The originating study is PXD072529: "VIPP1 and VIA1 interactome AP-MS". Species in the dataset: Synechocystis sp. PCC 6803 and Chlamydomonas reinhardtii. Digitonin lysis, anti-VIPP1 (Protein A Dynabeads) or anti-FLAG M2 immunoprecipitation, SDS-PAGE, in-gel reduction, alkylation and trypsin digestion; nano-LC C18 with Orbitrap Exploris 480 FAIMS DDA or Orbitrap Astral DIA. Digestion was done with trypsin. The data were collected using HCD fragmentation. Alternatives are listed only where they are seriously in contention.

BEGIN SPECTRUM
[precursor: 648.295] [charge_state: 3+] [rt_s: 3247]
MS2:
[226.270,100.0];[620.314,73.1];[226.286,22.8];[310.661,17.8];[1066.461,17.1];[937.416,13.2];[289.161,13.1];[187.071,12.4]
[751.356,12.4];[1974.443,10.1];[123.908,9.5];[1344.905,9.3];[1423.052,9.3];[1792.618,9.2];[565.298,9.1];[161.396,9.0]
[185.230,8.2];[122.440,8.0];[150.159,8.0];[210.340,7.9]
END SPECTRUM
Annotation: y6 620.314, y6 2+ 310.661, b11 1066.461, b10 937.416, y3 289.161, GE internal 187.071, b8 751.356, b6 565.298
Sequence: VPEPAAGEGEEAADPAYGGR - 90%
Mods: none
Bonds covered: 6 of 19
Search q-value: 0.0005
Precursor neutral mass: 1941.863 Da